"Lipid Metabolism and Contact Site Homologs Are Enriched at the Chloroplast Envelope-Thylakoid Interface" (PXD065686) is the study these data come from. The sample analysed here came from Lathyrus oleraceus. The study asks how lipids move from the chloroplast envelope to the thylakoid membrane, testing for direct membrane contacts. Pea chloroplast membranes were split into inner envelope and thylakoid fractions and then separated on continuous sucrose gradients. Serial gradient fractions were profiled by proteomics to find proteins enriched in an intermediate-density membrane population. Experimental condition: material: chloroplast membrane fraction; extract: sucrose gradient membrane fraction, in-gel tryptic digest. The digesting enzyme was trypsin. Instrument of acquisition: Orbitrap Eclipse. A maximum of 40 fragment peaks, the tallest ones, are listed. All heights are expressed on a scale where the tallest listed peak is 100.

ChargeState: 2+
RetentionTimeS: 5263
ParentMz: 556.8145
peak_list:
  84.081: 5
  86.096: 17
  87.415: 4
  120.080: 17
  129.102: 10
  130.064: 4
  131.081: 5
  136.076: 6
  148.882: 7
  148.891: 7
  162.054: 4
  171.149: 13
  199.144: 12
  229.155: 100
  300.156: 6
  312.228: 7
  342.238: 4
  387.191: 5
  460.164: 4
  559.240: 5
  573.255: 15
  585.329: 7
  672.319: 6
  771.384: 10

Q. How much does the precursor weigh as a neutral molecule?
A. Take the m/z, subtract 1.00728, multiply what remains by 2, and you get 1111.614 Da.

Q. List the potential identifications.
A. VVIADSGELPL
Est. probability: 99%

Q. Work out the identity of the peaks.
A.
ion	m/z
y2	229.155
imm. L/I	86.096
a2	171.149
b2	199.144
b8	771.384
b3	312.228
b6	585.329
int IAD	300.156
y3	342.238